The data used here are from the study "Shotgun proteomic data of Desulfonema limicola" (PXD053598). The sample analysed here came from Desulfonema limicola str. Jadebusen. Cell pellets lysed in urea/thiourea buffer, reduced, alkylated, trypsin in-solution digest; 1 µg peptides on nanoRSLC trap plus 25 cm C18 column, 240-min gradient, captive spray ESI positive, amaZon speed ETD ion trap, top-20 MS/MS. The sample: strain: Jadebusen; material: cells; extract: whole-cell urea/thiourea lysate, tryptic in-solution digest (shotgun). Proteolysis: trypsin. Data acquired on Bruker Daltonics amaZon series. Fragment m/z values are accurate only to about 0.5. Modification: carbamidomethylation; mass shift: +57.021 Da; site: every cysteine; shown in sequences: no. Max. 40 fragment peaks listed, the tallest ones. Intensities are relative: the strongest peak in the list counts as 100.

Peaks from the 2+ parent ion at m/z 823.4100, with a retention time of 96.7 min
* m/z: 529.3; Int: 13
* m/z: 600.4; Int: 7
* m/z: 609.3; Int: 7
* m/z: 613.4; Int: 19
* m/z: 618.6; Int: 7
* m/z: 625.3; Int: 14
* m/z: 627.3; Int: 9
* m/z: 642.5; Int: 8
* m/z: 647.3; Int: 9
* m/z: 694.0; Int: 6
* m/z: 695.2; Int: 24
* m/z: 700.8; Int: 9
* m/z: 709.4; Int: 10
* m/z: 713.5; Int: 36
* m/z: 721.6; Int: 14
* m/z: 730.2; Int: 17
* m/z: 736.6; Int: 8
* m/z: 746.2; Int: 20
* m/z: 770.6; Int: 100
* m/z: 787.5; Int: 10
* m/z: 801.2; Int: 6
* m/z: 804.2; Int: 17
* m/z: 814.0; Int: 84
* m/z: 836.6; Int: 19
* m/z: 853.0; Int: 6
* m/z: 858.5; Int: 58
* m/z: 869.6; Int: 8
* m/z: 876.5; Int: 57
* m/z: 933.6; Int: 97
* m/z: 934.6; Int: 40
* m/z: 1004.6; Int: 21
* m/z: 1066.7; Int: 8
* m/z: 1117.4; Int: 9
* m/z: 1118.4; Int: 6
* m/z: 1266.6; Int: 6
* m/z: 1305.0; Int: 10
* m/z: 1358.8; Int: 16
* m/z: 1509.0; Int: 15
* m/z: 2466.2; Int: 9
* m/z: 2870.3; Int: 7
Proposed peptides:
1. IDNADLAYPNAEAIR (prob. 0.90)
Modified residues: none | Monoisotopic mass: 1644.8107 Da | Precursor error: -3.2 ppm | Explained intensity: 65% | Bond coverage: 6 of 14 | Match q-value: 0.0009 | From protein: Electron transfer flavoprotein, subunit alpha (etfA1, A0A975B9G1) | Protein positions: 61-75 | Species: Desulfonema limicola | Precursor neutral mass: 1644.805 Da | Order not shown by the fragments: I1-D2, N3-D5, P9-A13, I14-R15
Assignments: b5 529.3, b6-NH3 625.3, b6 642.5, y13++ 709.4, b7 713.5, y7 770.6, precursor-H2O++ 814.0, b8-H2O 858.5, b8 876.5, y8 933.6, y8 13C 934.6, y9 1004.6, b13 1358.8